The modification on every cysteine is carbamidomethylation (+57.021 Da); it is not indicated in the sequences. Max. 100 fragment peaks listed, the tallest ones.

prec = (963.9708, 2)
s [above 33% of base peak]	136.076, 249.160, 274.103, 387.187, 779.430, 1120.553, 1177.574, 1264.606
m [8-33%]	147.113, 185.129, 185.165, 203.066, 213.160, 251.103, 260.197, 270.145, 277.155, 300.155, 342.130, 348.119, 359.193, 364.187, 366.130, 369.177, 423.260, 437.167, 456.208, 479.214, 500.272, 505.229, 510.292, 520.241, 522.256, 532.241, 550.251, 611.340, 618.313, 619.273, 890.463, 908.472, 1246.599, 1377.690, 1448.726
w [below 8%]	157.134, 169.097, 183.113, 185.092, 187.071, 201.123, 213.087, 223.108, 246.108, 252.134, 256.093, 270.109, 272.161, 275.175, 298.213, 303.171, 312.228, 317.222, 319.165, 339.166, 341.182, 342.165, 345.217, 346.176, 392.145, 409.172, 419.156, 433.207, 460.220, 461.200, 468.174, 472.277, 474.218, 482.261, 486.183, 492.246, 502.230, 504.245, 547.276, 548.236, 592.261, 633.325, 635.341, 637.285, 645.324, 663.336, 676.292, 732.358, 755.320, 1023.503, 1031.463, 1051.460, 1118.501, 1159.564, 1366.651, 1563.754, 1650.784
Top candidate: LYSDALSGPDEPATSYIK
How sure: high, 99%
Formula: C86H131N19O31; Share of listed intensity explained: 78%; From protein: Periplasmic solute binding protein (VSAL_I1972, B6EH75); Protein positions: 272-289; Protein's organism: Aliivibrio salmonicida; Order not shown by the fragments: L1-Y2, P12-A13
Assigned peaks: 147.113 y1, 260.197 y2, 423.260 y3, 510.292 y4, 611.340 y5, 779.430 y7, 908.472 y8, 1023.503 y9, 1120.553 y10, 1177.574 y11, 1264.606 y12, 1377.690 y13, 1448.726 y14, 1563.754 y15, 1650.784 y16, 277.155 b2, 364.187 b3, 479.214 b4, 550.251 b5, 663.336 b6, 890.463 y8-H2O, 1159.564 y11-H2O, 1246.599 y12-H2O, 346.176 b3-H2O, 461.200 b4-H2O, 532.241 b5-H2O, 645.324 b6-H2O, 732.358 b7-H2O, 249.160 a2, 522.256 a5, 635.341 a6, 157.134 internal AL-CO, 169.097 internal PA, 183.113 internal LS-H2O, 185.092 internal PD-CO, 185.129 internal AL, 187.071 internal DA, 201.123 internal LS, 203.066 internal SD, 213.087 internal PD, 223.108 internal YS-CO, 251.103 internal YS, 252.134 internal PAT-H2O, 256.093 internal SDA-H2O, 270.109 internal GPD, 270.145 internal PAT, 272.161 internal ALS, 274.103 internal SDA, 300.155 internal DAL, 342.130 internal PDE, 348.119 internal YSD-H2O, 366.130 internal YSD, 387.187 internal SDAL, 437.167 internal YSDA, 520.241 internal PATSY, 633.325 internal PATSYI, 136.076 immonium Y

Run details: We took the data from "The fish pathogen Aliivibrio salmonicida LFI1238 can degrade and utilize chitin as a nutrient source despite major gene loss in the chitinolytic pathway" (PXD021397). The sample was taken from Aliivibrio salmonicida LFI1238. Conditions of this sample: strain: LFI1238; medium: minimal medium with 1% beta-chitin as sole carbon source; time: mid-exponential phase. Protein cleavage by trypsin. Fragment spectra were generated by HCD and measured on Q Exactive.